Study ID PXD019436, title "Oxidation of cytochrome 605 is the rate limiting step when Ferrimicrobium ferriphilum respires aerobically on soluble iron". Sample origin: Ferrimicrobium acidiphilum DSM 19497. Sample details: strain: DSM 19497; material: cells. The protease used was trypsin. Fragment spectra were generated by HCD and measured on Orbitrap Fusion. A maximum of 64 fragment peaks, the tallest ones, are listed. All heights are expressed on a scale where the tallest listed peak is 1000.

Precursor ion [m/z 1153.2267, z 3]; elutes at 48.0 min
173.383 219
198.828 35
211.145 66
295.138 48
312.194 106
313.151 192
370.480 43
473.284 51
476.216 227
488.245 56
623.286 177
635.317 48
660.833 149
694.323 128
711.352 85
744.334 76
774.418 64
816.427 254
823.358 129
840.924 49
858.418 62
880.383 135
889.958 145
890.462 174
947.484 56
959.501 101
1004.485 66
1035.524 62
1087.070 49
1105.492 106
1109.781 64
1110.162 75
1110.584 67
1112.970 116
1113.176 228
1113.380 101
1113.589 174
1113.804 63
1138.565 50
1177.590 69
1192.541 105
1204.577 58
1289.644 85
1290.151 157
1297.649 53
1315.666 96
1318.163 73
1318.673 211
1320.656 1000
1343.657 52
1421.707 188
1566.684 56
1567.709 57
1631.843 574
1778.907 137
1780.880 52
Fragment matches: 473.284 [y4+] | 774.418 [y7+ +SVD] | 1035.524 [y9+ +NF] | 1320.656 [y12+ +PST] | 660.833 [y12++] | 1421.707 [y13+ +T] | 711.352 [y13++] | 1631.843 [y15+ +PL] | 816.427 [y15++] | 1778.907 [y16+ +F] | 889.958 [y16++] | 1289.644 [y24++] | 1318.163 [y25++ +G] | 313.151 [b4+] | 476.216 [b5+ +Y] | 623.286 [b6+ +F] | 694.323 [b7+ +A] | 823.358 [b8+ +E] | 880.383 [b9+ +G] | 1105.492 [b12+ +PGA] | 1192.541 [b13+ +S] | 1566.684 [b16+ +PNY] | 295.138 [b4-H2O+] | 211.145 [internal-PL] | 312.194 [internal-PLT] | 635.317 [internal-PNYIF] | 890.462 [y16++ 13C] | 1290.151 [y24++ 13C] | 1318.673 [y25++ 13C]
Plausible peptides:
  [+26.0157]-GGTAYFAEGPGASPNYIFPLTPSTNFSVDNLAR, probability 85%
  other, probability 15%
PTMs: an acetaldehyde adduct on the N-terminus
Calculated monoisotopic mass: 3456.6626 Da
Mass error: -1.3 ppm
Matched intensity: 69%
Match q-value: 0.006
Protein: Periplasmic oligopeptide-binding protein (oppA, A0A0D8FXN5)
Species: Ferrimicrobium acidiphilum
Neutral mass: 3456.658 Da